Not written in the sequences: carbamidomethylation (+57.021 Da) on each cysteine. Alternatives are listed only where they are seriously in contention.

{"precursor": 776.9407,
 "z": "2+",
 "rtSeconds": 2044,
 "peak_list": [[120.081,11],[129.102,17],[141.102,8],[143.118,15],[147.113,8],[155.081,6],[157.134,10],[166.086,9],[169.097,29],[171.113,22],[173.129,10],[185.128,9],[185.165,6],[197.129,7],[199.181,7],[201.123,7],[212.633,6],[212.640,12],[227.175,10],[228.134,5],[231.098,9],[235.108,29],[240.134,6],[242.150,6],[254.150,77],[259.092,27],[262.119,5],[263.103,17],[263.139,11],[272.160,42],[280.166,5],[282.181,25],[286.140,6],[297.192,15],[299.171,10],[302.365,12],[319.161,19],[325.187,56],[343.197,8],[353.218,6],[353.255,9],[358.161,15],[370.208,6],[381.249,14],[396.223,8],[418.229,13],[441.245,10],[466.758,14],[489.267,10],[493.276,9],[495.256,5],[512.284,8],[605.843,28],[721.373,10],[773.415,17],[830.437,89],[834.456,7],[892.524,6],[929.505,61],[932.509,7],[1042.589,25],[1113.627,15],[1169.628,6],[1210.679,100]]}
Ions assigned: 129.102 y(1)-H2O; 141.102 int(AP-CO); 143.118 a(2); 147.113 y(1); 157.134 int(AL-CO); 169.097 int(AP); 171.113 b(2); 185.128 int(AL); 228.134 int(NL); 240.134 int(APA); 254.150 b(3)-H2O; 272.160 b(3); 282.181 int(PAL); 299.171 int(NLA); 319.161 y(3); 325.187 b(4)-H2O; 343.197 b(4); 353.218 int(APAL); 381.249 int(PALV); 418.229 y(4); 489.267 y(5); 493.276 b(6)-H2O; 605.843 y(13)++; 773.415 y(8); 830.437 y(9); 929.505 y(10); 1042.589 y(11); 1113.627 y(12); 1210.679 y(13)
Match: GLTAPALVGGNLAVGDK
Assignment confidence: high
Formula: C68H117N19O22; Precursor error: +3.1 ppm; Bond coverage: 12 of 16; Observed mass: 1551.867 Da

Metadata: Organism: Legionella pneumophila. Protein digestion was performed with trypsin. Fragmentation: HCD; instrument: Q Exactive.